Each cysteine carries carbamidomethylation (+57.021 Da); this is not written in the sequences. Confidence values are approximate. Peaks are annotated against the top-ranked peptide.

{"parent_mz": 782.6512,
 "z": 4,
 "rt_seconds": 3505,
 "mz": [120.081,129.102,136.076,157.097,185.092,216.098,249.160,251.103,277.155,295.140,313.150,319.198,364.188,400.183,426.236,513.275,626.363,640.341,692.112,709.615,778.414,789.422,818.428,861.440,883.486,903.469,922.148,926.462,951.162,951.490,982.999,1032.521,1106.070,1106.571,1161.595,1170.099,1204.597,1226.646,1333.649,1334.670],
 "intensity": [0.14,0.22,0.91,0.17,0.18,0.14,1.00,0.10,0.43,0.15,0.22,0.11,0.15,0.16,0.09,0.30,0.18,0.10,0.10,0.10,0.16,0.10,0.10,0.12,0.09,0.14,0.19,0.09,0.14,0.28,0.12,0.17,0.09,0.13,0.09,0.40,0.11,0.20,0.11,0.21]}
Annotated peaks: y_3+ at 319.198; y_5+ at 513.275; y_6+ at 626.363; y_8+ at 903.469; y_9+ at 1032.521; y_11+ at 1204.597; y_12+ at 1333.649; y_16++ at 926.462; y_17++ at 982.999; y_19++ at 1106.070; y_22++ at 1226.646; y_25+++ at 922.148; y_26+++ at 951.162; b_2+ at 277.155; b_3+ at 364.188; b_7+ at 789.422; b_21++ at 1170.099; y_1-H2O+ at 129.102; b_21-NH3++ at 1161.595; a_2+ at 249.160; internal SP-CO at 157.097; internal SP at 185.092; internal SQ at 216.098; internal YS at 251.103; internal PSQ-H2O at 295.140; internal PSQ at 313.150; internal SPSQ at 400.183; internal PSQI at 426.236; imm F at 120.081; imm Y at 136.076; y_26+++ isotope at 951.490; y_19++ isotope at 1106.571
Matches:
1. LYSPSQIGAFVLMKMKETAENYLGHTAK - very high
PTMs: none
Precursor mass error: -4.0 ppm
Matched intensity: 88%
From protein: Stress-70 protein, mitochondrial (HSPA9, P38646)

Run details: This sample is of Homo sapiens origin. enzyme=trypsin. Fragmentation used: HCD.